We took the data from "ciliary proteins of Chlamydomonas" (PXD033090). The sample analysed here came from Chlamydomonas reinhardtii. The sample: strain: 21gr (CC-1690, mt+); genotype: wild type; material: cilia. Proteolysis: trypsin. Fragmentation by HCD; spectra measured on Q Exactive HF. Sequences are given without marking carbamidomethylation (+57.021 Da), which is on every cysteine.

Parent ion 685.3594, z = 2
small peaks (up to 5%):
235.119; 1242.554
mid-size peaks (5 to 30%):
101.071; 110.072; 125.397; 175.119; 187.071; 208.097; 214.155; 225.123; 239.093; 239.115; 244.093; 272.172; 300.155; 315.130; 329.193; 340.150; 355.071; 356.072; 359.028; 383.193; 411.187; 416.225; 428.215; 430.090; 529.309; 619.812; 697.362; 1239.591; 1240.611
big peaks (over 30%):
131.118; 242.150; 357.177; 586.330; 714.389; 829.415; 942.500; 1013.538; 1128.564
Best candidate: LQDALDQGLSGPR 99%
Molecular formula: C57H96N18O21; Monoisotopic mass: 1368.6997 Da; Precursor mass error: +3.3 ppm; Intensity explained: 80%; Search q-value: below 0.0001; Species: Chlamydomonas reinhardtii; Measured neutral mass: 1368.704 Da; Residues whose order the peaks leave open: L1-Q2
Assignments:
101.07 immonium Q
175.12 y1
187.07 internal-DA
214.16 a2
225.12 b2-NH3
242.15 b2
244.09 internal-QD
272.17 y2
300.16 internal-DAL
315.13 internal-QDA
329.19 y3
340.15 b3-NH3
357.18 b3
411.19 b4-NH3
416.23 y4
428.22 b4
529.31 y5
586.33 y6
619.81 y12-H2O++
697.36 y7-NH3
714.39 y7
829.42 y8
942.50 y9
1013.54 y10
1128.56 y11
1239.59 y12-NH3